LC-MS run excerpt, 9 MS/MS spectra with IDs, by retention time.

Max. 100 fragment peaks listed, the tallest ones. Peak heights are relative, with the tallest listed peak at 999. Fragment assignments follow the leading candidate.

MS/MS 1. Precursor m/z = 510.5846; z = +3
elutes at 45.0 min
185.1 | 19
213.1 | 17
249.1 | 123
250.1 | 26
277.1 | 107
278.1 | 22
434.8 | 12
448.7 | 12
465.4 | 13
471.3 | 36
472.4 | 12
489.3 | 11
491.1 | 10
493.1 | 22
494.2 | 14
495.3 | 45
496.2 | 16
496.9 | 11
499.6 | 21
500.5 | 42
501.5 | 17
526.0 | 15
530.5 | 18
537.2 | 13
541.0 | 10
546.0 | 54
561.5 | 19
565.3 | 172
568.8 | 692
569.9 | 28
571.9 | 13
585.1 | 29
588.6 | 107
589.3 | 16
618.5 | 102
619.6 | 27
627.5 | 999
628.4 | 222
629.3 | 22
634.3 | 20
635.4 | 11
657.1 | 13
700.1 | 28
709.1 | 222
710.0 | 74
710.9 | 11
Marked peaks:
y5 471.3
y9++ 495.3
y10++ +T 546.0
y11++ +Y 627.5
y12++ +Y 709.1
b2 +IY 277.1
y11-H2O++ 618.5
a2 249.1
y5 13C 472.4
First choice: IYYTHSMYPGGLK 99%
Modified residues: none
Theoretical neutral mass: 1528.7384 Da
Precursor mass error: -4.2 ppm
Intensity explained: 48%
Protein match: Large ribosomal subunit protein uL13 (rplM, X5KEP7)
Protein's organism: Streptococcus agalactiae
Order taken from the database: H5-Y8, P9-K13

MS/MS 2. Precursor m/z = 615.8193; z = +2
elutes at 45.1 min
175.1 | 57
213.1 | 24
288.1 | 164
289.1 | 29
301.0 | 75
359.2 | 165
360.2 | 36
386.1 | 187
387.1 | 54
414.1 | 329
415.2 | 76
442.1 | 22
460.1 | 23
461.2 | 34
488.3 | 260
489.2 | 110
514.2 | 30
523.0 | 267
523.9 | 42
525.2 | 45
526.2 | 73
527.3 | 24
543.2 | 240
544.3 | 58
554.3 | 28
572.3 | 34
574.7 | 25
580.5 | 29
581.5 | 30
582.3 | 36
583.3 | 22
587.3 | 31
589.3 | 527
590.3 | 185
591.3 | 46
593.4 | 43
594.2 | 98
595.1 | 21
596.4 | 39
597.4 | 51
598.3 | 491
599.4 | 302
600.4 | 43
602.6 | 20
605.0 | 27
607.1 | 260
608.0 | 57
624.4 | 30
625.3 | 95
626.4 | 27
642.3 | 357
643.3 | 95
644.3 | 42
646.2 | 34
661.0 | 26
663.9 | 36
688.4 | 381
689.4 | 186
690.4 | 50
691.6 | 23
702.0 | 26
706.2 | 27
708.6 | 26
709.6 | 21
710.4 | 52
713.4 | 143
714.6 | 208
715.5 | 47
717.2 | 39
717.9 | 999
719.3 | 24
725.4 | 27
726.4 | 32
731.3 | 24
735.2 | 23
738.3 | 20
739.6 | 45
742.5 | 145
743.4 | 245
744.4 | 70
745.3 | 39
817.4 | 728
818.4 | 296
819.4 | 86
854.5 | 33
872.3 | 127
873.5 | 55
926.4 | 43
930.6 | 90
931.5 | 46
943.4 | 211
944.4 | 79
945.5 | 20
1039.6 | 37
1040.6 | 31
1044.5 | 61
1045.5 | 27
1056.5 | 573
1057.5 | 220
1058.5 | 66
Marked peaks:
y1 +R 175.1
y2 +I 288.1
y3 +A 359.2
y4 +E 488.3
y5 +T 589.3
y6 +V 688.4
y7 +E 817.4
y8 +I 930.6
y9 +N 1044.5
y9++ 523.0
b3 +GEN 301.0
b4 +I 414.1
b5 +E 543.2
b6 +V 642.3
b7 +T 743.4
b8 +E 872.3
b9 +A 943.4
b10 +I 1056.5
y5-NH3 572.3
b5-H2O 525.2
b5-NH3 526.2
b6-NH3 625.3
b7-H2O 725.4
b9-NH3 926.4
a4 386.1
prec-H2O++ 607.1
y3 13C 360.2
b4 13C 415.2
y4 13C 489.2
b5-NH3 13C 527.3
b5 13C 544.3
y5 13C 590.3
b6-NH3 13C 626.4
b6 13C 643.3
y6 13C 689.4
b7 13C 744.4
y7 13C 818.4
b8 13C 873.5
y8 13C 931.5
b9 13C 944.4
y9 13C 1045.5
b10 13C 1057.5
First choice: GENIEVTEAIR 99%
Modified residues: none
Theoretical neutral mass: 1229.6252 Da
Precursor mass error: -0.9 ppm
Intensity explained: 63%
Order taken from the database: G1-E2

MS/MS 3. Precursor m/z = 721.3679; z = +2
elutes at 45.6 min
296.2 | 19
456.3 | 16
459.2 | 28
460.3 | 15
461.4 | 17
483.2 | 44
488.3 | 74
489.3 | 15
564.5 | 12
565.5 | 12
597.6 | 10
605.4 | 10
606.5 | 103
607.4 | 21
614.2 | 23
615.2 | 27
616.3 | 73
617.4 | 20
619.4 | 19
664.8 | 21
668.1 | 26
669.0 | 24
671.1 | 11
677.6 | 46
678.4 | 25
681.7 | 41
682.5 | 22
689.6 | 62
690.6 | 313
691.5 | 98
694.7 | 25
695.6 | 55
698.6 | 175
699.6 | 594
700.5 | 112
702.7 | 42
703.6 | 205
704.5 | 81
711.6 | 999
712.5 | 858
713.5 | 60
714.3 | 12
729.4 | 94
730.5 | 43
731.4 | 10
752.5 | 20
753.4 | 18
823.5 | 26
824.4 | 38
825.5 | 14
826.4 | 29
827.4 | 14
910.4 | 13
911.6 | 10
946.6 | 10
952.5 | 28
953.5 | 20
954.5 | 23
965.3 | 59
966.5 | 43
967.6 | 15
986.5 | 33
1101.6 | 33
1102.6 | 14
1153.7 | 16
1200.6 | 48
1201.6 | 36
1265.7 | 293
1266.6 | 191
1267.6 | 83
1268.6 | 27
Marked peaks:
y7 695.6
y8 +G 752.5
y9 +A 823.5
y10 +Y 986.5
y11 +D 1101.6
b6 690.6
y7-H2O 677.6
b7-H2O 729.4
b6 13C 691.5
y11 13C 1102.6
First choice: IKVDYAGSFGDAAK 99%
Modified residues: none
Theoretical neutral mass: 1440.7249 Da
Precursor mass error: -2.5 ppm
Intensity explained: 13%
Order taken from the database: I1-V3, S8-K14

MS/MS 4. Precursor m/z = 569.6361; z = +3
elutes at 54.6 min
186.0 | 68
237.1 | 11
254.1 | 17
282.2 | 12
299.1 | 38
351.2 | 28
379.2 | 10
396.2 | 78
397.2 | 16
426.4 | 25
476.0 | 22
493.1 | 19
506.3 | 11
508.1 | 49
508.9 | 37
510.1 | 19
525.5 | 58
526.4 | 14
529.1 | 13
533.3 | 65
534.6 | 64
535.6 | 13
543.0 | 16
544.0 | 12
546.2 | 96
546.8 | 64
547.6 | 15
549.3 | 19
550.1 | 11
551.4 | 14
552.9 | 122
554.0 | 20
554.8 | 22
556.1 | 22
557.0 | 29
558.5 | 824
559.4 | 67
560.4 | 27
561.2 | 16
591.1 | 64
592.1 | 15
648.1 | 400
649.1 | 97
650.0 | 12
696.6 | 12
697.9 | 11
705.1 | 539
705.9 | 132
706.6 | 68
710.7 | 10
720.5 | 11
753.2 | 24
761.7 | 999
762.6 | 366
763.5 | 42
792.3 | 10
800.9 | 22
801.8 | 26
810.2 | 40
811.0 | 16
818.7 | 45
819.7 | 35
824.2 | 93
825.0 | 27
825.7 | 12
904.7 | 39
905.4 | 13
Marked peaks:
y9++ 476.0
y10++ +V 525.5
y12++ +NM 648.1
y13++ +N 705.1
y14++ +L 761.7
y15++ +N 818.7
y15+++ 546.2
b2 +AN 186.0
b3 +L 299.1
b4-NH3 396.2
b4-NH3 13C 397.2
First choice: ANLNNMVVGVSEGFKK 99%
Modified residues: none
Theoretical neutral mass: 1705.8821 Da
Precursor mass error: +2.5 ppm
Intensity explained: 45%
Order taken from the database: N5-M6, V8-K16

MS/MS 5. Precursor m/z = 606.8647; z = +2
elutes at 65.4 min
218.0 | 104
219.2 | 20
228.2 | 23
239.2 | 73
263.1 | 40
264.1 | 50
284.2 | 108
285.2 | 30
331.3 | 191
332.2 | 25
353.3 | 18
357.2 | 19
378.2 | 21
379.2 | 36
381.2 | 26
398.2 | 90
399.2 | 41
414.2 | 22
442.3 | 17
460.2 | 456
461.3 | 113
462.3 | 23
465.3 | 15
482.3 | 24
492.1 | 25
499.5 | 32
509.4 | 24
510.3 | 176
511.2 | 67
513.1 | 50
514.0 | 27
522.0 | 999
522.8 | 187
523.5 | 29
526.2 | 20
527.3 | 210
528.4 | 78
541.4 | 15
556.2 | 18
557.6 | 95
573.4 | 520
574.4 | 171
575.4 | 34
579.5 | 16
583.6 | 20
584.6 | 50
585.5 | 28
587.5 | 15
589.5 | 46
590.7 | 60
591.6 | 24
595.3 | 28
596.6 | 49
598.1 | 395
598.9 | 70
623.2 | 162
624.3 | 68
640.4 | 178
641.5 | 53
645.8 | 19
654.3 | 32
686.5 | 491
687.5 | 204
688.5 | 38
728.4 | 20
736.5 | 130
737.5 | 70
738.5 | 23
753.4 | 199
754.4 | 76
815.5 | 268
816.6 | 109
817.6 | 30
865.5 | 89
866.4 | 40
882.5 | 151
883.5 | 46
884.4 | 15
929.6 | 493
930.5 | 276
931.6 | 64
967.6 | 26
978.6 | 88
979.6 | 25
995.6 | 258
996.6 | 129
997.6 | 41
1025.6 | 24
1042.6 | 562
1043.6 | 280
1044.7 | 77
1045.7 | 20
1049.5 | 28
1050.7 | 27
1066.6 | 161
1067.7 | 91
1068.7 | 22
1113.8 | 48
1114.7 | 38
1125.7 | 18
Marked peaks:
y2 +AK 218.0
y3 +I 331.3
y4 +E 460.2
y5 +I 573.4
y6 +I 686.5
y7 +E 815.5
y8 +N 929.6
y9 +L 1042.6
y9++ 522.0
y10++ +A 557.6
b3 +VAL 284.2
b4 +N 398.2
b5 +E 527.3
b6 +I 640.4
b7 +I 753.4
b8 +E 882.5
b9 +I 995.6
b10 +A 1066.6
y9-NH3 1025.6
b4-NH3 381.2
b5-H2O 509.4
b5-NH3 510.3
b8-NH3 865.5
b9-NH3 978.6
b10-NH3 1049.5
a9 967.6
prec-H2O++ 598.1
y4 13C 461.3
b5-NH3 13C 511.2
b5 13C 528.4
y5 13C 574.4
b6 13C 641.5
y6 13C 687.5
b7 13C 754.4
y7 13C 816.6
b8-NH3 13C 866.4
b8 13C 883.5
y8 13C 930.5
b9-NH3 13C 979.6
b9 13C 996.6
y9 13C 1043.6
b10 13C 1067.7
First choice: VALNEIIEIAK 99%
Modified residues: none
Theoretical neutral mass: 1211.7125 Da
Precursor mass error: +1.9 ppm
Intensity explained: 78%
Protein match: Transcription antitermination protein NusB (nusB, P65580)
Protein's organism: Streptococcus agalactiae
Order taken from the database: none

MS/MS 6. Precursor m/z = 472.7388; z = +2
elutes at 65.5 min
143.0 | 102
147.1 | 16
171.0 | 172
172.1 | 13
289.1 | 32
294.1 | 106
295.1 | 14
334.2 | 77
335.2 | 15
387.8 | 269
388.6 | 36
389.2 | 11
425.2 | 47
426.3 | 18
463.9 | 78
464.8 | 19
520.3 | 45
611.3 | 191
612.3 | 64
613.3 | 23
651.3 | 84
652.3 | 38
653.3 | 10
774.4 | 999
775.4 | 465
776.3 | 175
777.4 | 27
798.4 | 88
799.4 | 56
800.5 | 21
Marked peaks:
y1 +K 147.1
y2 +F 294.1
y3 +M 425.2
y4 +W 611.3
y5 +Y 774.4
y5++ 387.8
b2 +GL 171.0
b3 +Y 334.2
b4 +W 520.3
b5 +M 651.3
b6 +F 798.4
a2 143.0
prec-H2O++ 463.9
y3 13C 426.3
y4 13C 612.3
b5 13C 652.3
y5 13C 775.4
b6 13C 799.4
First choice: GLYWMFK 99%
Modified residues: none
Theoretical neutral mass: 943.4626 Da
Precursor mass error: +0.5 ppm
Intensity explained: 88%
Order taken from the database: G1-L2

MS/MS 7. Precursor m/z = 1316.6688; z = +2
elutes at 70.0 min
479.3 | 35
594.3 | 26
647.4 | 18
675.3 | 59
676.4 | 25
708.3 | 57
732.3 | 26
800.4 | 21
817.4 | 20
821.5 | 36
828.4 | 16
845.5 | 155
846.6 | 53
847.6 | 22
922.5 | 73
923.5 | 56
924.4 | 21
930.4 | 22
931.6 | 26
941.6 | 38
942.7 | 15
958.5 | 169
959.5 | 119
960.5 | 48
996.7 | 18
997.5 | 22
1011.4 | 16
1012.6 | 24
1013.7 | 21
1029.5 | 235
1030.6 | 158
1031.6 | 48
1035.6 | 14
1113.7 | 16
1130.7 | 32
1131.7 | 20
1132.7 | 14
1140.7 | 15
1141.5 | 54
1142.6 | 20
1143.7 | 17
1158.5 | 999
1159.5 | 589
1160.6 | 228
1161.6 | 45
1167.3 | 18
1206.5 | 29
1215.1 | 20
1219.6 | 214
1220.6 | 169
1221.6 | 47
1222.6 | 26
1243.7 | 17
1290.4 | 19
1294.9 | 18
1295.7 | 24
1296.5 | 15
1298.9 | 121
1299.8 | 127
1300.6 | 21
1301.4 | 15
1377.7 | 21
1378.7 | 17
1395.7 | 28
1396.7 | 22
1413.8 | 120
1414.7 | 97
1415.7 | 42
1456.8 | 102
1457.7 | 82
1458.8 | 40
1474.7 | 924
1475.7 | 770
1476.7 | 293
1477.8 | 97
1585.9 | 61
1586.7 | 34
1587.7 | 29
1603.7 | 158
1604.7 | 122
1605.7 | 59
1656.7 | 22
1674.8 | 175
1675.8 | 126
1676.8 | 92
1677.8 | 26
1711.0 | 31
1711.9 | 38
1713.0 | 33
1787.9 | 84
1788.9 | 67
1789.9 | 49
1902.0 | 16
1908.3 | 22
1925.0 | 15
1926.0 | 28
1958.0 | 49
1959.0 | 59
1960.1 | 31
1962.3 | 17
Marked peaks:
y5 479.3
y6 +D 594.3
y7 +N 708.3
y8 +L 821.5
y9 +T 922.5
y12 +PSI 1219.6
y14 +GT 1377.7
y15 +P 1474.7
y16 +E 1603.7
y17 +A 1674.8
y18 +L 1787.9
y20 +GL 1958.0
b5 675.3
b6 +G 732.3
b7 +L 845.5
b8 +L 958.5
b9 +A 1029.5
b10 +E 1158.5
b13 +PGT 1413.8
b16 +PSI 1711.0
b18 +TL 1925.0
y15-H2O 1456.8
y16-H2O 1585.9
y17-H2O 1656.7
b7-NH3 828.4
b8-NH3 941.6
b9-NH3 1012.6
b10-NH3 1141.5
b12-NH3 1295.7
b13-H2O 1395.7
a7 817.4
a8 930.4
a10 1130.7
b5 13C 676.4
b7 13C 846.6
b8-NH3 13C 942.7
b8 13C 959.5
b9 13C 1030.6
b10-NH3 13C 1142.6
b10 13C 1159.5
y12 13C 1220.6
b12-NH3 13C 1296.5
y14 13C 1378.7
b13 13C 1414.7
y15 13C 1475.7
y16 13C 1604.7
y17 13C 1675.8
b16 13C 1711.9
y18 13C 1788.9
y20 13C 1959.0
First choice: YHNLFGLLAEPGTPSITLNDSSTGK 99%
Modified residues: none
Theoretical neutral mass: 2631.3180 Da
Precursor mass error: +1.9 ppm
Intensity explained: 75%
Protein match: Glucosaminidase domain-containing protein (lytG, R4Z8D7)
Protein's organism: Streptococcus agalactiae
Order taken from the database: Y1-F5, G12-T13, P14-I16, S21-K25

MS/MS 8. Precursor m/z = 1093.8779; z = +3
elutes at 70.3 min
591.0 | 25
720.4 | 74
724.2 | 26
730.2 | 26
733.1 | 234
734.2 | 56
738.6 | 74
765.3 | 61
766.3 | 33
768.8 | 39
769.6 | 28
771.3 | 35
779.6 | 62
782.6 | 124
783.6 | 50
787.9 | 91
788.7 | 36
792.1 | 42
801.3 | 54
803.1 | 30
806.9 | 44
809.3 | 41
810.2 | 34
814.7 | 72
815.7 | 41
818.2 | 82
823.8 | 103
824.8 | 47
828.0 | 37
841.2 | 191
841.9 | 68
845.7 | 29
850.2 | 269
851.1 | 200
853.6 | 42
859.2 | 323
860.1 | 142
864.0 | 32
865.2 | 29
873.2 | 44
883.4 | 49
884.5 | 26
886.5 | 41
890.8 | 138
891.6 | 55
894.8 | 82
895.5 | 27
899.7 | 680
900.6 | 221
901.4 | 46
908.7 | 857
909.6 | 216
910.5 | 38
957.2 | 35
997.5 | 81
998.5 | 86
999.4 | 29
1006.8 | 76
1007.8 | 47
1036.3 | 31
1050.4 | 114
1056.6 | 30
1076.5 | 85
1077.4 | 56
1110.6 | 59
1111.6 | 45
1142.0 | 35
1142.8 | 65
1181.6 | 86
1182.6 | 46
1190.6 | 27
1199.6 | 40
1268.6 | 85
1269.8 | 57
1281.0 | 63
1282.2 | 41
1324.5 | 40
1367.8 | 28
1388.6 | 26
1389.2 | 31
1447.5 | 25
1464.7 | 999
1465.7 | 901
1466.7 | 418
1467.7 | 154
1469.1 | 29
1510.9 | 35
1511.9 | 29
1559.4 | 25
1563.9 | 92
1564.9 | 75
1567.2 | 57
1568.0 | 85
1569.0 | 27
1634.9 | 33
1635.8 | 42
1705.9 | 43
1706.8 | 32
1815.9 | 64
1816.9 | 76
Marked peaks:
y6 720.4
y7 +Y 883.4
y8 +N 997.5
y9 +I 1110.6
y10 +A 1181.6
y11 +S 1268.6
y12 +V 1367.8
y13 +P 1464.7
y13++ 733.1
y14 +V 1563.9
y14++ 782.6
y15 +A 1634.9
y15++ 818.2
y16 +A 1705.9
y16++ 853.6
b10 1056.6
b15++ 787.9
b16++ +A 823.8
b17++ +A 859.2
b18 +V 1815.9
b18++ 908.7
b21++ +PVS 1050.4
b29++ 1510.9
b17-H2O++ 850.2
b18-H2O++ 899.7
b22-H2O++ 1076.5
y7 13C 884.5
y9 13C 1111.6
y10 13C 1182.6
y11 13C 1269.8
y13 13C 1465.7
y14 13C 1564.9
y16 13C 1706.8
b18 13C 1816.9
First choice: FGNHLAESTVYANAVAAVPVSAINYSEDELK 99%
Modified residues: none
Theoretical neutral mass: 3278.6095 Da
Precursor mass error: +0.7 ppm
Intensity explained: 59%
Order taken from the database: F1-V10, Y11-V15, S26-E29, L30-K31

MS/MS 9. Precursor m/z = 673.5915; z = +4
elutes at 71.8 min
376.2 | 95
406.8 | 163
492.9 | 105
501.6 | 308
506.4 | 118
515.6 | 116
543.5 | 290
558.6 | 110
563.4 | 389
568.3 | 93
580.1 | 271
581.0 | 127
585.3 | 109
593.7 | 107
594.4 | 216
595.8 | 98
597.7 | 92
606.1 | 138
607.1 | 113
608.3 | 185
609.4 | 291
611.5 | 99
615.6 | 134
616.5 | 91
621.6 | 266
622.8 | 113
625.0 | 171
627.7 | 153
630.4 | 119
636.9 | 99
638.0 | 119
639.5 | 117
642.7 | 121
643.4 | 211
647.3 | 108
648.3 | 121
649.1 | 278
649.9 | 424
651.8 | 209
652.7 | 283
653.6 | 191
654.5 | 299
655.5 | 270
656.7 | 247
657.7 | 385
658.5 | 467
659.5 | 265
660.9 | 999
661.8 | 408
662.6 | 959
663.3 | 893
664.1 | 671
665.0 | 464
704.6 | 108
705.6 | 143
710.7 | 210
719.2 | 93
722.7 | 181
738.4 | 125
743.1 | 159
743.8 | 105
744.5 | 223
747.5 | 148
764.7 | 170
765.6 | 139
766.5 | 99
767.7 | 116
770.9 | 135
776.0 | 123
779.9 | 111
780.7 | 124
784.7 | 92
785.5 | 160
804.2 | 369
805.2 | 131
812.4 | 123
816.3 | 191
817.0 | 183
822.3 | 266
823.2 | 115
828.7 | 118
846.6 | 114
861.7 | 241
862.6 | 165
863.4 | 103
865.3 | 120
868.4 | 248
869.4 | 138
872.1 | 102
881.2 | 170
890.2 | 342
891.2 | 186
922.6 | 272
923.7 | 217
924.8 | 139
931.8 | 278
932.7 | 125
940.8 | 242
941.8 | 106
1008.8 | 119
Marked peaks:
y5 563.4
y7 +AI 747.5
y12++ 657.7
y14++ +YE 804.2
y15++ +D 861.7
b5 585.3
b7 +VQ 812.4
b18++ 1008.8
First choice: NIKDNVQGTDYEKPVNEAITSVEK 99%
Modified residues: none
Theoretical neutral mass: 2690.3399 Da
Precursor mass error: -1.1 ppm
Intensity explained: 9%
Order taken from the database: N1-N5, V6-Q7, G8-T9, Y11-E12, K13-E17, T20-K24

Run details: Species in the dataset: Streptococcus agalactiae FSL S3-026 and Streptococcus dysgalactiae subsp. equisimilis SK1249. The proteins underwent trypsin digestion. Fragments were measured at unit resolution, so match them within 0.5 m/z.